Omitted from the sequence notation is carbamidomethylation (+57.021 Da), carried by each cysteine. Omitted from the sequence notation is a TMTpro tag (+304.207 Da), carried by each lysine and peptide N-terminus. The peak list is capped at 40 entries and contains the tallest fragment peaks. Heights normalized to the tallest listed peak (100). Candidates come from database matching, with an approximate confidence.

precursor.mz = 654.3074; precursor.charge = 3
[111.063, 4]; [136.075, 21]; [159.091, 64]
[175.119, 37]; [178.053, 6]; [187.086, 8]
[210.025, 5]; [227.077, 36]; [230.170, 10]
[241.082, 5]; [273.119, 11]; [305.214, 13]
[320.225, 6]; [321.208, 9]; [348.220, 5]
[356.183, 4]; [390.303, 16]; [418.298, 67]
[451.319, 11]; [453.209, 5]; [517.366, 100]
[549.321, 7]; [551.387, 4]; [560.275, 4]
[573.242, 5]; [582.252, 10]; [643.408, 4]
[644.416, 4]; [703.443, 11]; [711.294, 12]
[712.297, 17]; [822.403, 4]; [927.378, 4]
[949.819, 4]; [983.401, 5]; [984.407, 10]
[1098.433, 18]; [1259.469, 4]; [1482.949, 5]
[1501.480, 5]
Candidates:
  IVWCDGSQEEYDR (confidence 99%)
Monoisotopic mass: 1959.8957 Da
Precursor mass error: +2.4 ppm
Share of listed intensity explained: 67%
Bond coverage: 9 of 12
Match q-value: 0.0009
Precursor neutral mass: 1959.900 Da
Stretches of unproven order: G6-Q8, Y11-D12
Assigned peaks: {"175.119": "y1", "453.209": "y3", "582.252": "y4", "711.294": "y5", "983.401": "y8", "1098.433": "y9", "418.298": "b1", "517.366": "b2", "703.443": "b3", "273.119": "y2-NH3", "390.303": "a1", "136.075": "immonium Y", "159.091": "immonium W", "305.214": "intact tag"}

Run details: Proteins were cut into peptides with trypsin. Spectra from Orbitrap Exploris 480. Note that fragments of known charge are reported as if singly charged.